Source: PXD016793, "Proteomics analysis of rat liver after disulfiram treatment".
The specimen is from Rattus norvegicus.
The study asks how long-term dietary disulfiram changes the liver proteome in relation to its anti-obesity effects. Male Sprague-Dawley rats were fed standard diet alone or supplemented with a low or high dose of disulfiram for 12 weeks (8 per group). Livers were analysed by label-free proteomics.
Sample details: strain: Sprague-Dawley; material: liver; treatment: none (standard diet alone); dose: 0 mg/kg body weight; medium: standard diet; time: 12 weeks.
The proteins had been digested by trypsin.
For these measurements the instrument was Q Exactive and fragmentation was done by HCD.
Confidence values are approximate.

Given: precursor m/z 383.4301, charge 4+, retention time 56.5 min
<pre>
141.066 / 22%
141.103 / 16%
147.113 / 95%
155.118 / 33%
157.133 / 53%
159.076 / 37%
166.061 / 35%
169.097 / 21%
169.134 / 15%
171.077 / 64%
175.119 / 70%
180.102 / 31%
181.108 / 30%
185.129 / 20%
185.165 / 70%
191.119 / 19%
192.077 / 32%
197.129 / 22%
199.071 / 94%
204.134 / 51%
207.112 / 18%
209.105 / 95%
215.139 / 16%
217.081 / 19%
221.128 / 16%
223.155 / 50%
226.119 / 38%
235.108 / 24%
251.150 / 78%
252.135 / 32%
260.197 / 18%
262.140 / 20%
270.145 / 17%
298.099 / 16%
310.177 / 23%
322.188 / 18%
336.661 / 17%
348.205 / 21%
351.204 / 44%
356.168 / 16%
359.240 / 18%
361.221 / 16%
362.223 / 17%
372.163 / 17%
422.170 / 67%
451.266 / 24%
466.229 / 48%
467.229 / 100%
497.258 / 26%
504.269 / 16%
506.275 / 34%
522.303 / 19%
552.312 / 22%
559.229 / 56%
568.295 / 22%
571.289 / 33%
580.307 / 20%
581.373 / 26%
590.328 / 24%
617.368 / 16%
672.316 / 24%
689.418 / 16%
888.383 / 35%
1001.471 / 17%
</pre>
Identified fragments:
147.113  y1 +K
310.177  y2 +Y
217.081  b2 +ES
559.229  b6
888.383  b9 +TVE
199.071  b2-H2O
Likeliest peptide: ESADVGTVETTMYK
Estimated probability: 35%
Other possibilities: none close